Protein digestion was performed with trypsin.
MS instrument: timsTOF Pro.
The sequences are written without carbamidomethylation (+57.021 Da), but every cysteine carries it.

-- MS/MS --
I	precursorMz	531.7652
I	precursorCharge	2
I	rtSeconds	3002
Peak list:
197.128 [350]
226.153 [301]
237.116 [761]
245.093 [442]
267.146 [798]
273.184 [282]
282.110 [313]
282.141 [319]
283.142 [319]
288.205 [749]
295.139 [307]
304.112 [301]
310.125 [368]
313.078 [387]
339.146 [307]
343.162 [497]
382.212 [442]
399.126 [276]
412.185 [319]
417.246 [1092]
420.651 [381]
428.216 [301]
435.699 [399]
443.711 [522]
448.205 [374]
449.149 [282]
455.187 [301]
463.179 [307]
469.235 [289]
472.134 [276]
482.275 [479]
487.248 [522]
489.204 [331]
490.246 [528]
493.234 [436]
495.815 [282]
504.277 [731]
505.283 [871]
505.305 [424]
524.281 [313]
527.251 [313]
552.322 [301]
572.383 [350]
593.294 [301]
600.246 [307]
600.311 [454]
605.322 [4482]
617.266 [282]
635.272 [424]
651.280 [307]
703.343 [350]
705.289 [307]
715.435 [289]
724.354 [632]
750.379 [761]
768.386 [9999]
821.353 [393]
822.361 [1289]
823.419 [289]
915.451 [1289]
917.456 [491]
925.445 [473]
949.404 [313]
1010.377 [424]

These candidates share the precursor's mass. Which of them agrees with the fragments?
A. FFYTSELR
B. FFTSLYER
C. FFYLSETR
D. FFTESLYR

Select A (FFYTSELR).

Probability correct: 0.99
Peak labels:
mz,ion
267.15,a2
288.21,y2
295.14,b2
412.19,int(FYT)
417.25,y3
487.25,y4-NH3
504.28,y4
605.32,y5
750.38,y6-H2O
768.39,y6
915.45,y7